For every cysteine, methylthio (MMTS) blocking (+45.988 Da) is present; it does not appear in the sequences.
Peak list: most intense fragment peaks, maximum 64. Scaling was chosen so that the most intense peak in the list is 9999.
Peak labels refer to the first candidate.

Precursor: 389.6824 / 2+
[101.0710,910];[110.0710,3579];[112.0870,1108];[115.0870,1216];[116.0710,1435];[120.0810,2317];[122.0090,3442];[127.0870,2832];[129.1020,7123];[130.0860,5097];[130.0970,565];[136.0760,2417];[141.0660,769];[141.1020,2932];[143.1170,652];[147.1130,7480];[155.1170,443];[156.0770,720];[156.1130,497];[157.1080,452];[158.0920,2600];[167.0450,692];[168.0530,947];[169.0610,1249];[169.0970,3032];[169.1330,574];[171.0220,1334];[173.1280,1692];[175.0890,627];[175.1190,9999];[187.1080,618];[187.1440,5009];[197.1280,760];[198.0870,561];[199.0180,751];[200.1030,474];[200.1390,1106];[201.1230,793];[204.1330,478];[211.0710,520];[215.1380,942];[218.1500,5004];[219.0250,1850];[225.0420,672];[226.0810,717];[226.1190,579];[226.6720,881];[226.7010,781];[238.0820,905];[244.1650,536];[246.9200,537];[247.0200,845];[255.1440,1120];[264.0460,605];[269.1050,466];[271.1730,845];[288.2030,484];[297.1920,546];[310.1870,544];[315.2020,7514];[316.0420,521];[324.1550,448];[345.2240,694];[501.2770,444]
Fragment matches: 147.1130 y1, 218.1500 y2, 315.2020 y3, 264.0460 b2, 129.1020 y1-18, 130.0860 y1-17, 200.1390 y2-18, 201.1230 y2-17, 297.1920 y3-18, 247.0200 b2-17, 122.0090 a1
Best match: CNSLPAK (0.90)
Modified residues: only the fixed ones
Mass error: -1.4 ppm
Explained intensity: 37%
Measured neutral mass: 777.350 Da

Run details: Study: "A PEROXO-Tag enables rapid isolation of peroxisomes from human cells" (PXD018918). Taxon: Homo sapiens. Recorded for this sample: strain: HEK293T; material: whole-cell lysate; extract: none (whole-cell digest); pool: Control-PEROXO and HA-PEROXO cells combined, high pH fractionated. Proteins were proteolysed with trypsin. Data acquired on Q Exactive HF-X.